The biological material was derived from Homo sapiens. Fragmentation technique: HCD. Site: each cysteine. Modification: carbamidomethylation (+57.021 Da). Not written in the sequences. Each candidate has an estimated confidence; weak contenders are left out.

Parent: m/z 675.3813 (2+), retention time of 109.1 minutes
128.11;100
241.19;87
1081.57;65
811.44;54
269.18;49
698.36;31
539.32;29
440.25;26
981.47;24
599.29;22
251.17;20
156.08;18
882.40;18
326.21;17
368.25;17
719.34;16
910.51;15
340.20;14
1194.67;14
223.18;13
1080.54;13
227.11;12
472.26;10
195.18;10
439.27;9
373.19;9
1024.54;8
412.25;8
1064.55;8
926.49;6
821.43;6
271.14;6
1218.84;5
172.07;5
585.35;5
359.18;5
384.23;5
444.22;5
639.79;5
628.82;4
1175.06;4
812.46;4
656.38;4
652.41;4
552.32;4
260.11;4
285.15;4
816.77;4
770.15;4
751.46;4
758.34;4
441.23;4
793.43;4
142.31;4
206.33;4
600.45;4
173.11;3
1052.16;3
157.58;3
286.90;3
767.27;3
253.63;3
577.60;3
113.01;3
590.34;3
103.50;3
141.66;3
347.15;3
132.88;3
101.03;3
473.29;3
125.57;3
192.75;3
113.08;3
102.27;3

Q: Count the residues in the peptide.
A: The peptide has 12 residues.

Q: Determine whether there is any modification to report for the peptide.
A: Yes. Modification entry: acetylation on the N-terminus.

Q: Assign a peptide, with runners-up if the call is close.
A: [Acetyl]-LLGNVLVCVLAH
Conf.: 99%

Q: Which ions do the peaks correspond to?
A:
- a1, 128.11
- y1, 156.08
- int(GN), 172.07
- y2, 227.11
- a2, 241.19
- b2-H2O, 251.17
- int(VC), 260.11
- b2, 269.18
- int(GNV), 271.14
- int(LGN), 285.15
- b3, 326.21
- y3, 340.20
- int(VCV), 359.18
- int(LVC), 373.19
- a4, 412.25
- y4, 439.27
- b4, 440.25
- int(CVLA), 444.22
- int(VLVC), 472.26
- b5, 539.32
- y5, 599.29
- y6, 698.36
- y7, 811.44
- y8, 910.51
- y9, 1024.54
- y10-NH3, 1064.55
- y10, 1081.57

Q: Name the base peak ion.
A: For m/z 128.11, the assignment is a1: the first residue (L), charge 1+, minus CO.

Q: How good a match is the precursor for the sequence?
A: The mass error is -4.2 ppm, as the calculated m/z is 675.3841.

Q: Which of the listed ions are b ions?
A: b2, b3, b4 and b5.